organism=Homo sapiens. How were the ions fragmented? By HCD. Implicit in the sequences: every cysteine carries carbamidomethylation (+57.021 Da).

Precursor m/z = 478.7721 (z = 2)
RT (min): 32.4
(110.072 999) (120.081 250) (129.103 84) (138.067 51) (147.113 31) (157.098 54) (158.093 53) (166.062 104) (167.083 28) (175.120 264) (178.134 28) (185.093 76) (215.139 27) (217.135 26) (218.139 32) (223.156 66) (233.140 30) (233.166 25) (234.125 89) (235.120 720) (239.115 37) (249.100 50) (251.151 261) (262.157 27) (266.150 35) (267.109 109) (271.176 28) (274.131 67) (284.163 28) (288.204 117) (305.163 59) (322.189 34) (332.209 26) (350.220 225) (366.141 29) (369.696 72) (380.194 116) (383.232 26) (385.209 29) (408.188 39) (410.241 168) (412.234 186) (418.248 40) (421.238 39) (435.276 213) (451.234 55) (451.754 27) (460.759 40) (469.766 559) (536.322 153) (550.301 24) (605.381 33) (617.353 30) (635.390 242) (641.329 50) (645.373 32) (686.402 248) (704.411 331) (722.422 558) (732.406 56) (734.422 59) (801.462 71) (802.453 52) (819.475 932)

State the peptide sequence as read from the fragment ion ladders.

The precursor ion at m/z 478.7721 carries charge 2+, so its neutral mass is 955.530 Da.

Stepping through the y ions from the C-terminus, beginning from water plus a proton (19.018):
y1 175.120: +156.102 = R
y2 322.189: +147.069 = F
y3 435.276: +113.087 = L/I
y4 536.322: +101.046 = T
y5 635.390: +99.068 = V
y6 722.422: +87.032 = S
y7 819.475: +97.053 = P
Remaining mass between the last y ion and MH+: 137.06 = H

The sequence assigned to this spectrum is HPSVTLFR, and its computed mass is 955.524 Da. The ladders do not distinguish L from I.

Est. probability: 99%
What each peak is:
110.072  imm. H
120.081  imm. F
157.098  PS-CO internal
158.093  y1-NH3
167.083  PS-H2O internal
175.120  y1
185.093  PS internal
215.139  TL internal
235.120  b2
266.150  PSV-H2O internal
284.163  PSV internal
305.163  y2-NH3
322.189  y2
385.209  PSVT internal
410.241  y7 2+
418.248  y3-NH3
435.276  y3
469.766  prec-H2O 2+
536.322  y4
635.390  y5
704.411  y6-H2O
722.422  y6
801.462  y7-H2O
802.453  y7-NH3
819.475  y7